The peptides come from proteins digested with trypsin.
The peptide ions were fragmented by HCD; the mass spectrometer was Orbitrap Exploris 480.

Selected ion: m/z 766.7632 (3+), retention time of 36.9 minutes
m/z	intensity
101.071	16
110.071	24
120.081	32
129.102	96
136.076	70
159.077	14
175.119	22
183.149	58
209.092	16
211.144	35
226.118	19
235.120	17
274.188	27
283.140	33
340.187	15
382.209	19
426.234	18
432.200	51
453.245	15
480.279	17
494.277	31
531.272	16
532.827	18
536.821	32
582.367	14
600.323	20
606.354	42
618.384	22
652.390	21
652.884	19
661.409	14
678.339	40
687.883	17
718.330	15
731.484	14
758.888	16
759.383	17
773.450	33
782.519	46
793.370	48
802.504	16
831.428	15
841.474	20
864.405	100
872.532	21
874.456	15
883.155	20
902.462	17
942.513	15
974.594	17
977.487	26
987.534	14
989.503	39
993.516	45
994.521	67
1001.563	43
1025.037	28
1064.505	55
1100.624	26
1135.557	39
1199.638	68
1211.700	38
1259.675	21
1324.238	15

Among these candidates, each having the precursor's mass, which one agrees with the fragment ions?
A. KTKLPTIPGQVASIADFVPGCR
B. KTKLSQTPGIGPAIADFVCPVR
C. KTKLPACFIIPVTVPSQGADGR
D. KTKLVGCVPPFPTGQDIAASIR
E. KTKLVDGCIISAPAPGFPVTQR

The answer is KTKLPTIPGQVASIADFVPGCR, option A.

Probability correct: 99%
Peak identities: 101.071: Imm-Q, 120.081: Imm-F, 175.119: y1, 283.140: internal PGQ, 382.209: internal PGQV, 432.200: y4, 453.245: internal PGQVA, 531.272: y5, 532.827: b10 2+, 582.367: b11 2+, 652.884: b13-NH3 2+, 661.409: b13 2+, 678.339: y6, 758.888: y15 2+, 759.383: y15 2+ isotope, 782.519: b7, 793.370: y7, 864.405: y8, 977.487: y9, 1064.505: y10, 1135.557: y11